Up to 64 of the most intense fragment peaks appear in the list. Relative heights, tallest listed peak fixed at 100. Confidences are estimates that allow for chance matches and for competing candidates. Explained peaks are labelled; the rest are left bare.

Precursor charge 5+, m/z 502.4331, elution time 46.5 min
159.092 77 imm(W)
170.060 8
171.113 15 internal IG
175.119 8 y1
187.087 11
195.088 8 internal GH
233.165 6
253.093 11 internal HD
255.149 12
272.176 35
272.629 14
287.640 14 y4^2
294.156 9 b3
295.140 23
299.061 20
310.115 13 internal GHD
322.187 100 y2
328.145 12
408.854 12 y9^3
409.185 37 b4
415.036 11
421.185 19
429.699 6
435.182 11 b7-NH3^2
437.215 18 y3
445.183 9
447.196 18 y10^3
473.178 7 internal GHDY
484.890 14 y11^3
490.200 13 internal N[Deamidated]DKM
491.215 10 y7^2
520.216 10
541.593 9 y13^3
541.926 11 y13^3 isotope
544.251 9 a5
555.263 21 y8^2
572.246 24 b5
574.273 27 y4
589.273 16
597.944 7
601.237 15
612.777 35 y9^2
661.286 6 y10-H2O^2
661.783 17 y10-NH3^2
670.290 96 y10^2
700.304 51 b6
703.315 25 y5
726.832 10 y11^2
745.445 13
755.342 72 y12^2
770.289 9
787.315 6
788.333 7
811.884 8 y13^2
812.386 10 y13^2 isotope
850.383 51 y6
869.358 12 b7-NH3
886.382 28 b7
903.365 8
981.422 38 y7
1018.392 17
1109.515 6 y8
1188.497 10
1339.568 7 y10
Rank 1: VGHDYQWIGLN[Deamidated]DKMFEHDFR (99%)
Modifications: deamidation on N11; Formula: C114H158N30O33S; Monoisotopic mass: 2507.1328 Da; Precursor error: -1.5 ppm; Explained intensity: 76%; Cleavages seen: 17 of 19; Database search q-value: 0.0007; Organism: Homo sapiens; Measured neutral mass: 2507.129 Da

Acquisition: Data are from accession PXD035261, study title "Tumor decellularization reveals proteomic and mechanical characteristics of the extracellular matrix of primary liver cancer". The analysed material came from Homo sapiens. The digesting enzyme was trypsin. Spectra were acquired by HCD fragmentation; the instrument was Orbitrap Fusion Lumos.